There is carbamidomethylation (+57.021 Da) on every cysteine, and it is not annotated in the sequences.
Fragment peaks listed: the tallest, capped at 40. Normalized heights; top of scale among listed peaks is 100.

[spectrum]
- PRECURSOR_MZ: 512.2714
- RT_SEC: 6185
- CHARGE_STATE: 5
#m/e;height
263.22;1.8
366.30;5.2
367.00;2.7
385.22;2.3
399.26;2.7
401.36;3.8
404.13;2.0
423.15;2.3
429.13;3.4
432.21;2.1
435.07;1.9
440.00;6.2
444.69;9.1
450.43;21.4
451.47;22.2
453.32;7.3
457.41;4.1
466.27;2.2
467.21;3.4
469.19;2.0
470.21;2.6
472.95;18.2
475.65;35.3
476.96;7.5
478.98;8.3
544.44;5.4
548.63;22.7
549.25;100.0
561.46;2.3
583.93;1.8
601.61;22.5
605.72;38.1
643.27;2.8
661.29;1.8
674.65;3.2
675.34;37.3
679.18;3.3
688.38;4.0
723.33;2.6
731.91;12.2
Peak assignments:
- y8(2+), 475.65
- y9(2+), 549.25
- y10(2+), 605.72
- b3, 385.22
- b6, 688.38
- b11(2+), 601.61
- b12(2+), 675.34
- b12(3+), 450.43
Peptide: DLRFGVKNGVDM[Oxidation]IFASFIRRAE
Chance of being right: 0.90
Mods: oxidation on M12 | Calculated monoisotopic mass: 2556.3271 Da | Matched intensity: 59% | Protein match: Pyruvate kinase (pyk1, Q10208) | Taxon: Schizosaccharomyces pombe | Precursor neutral mass: 2556.321 Da | Order not fixed by the main ion series: D1-R3, F4-V6, K7-D11, A15-E22

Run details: The sample was obtained from Schizosaccharomyces pombe OY26. Conditions of this sample: strain: oy26; material: whole cell lysate; extract: in-gel digest with AspN. Peptides were generated by digestion with Asp-N. Fragmentation by CID; spectra measured on LTQ Orbitrap Elite. Low-resolution MS/MS; allow 0.5 m/z on fragment masses.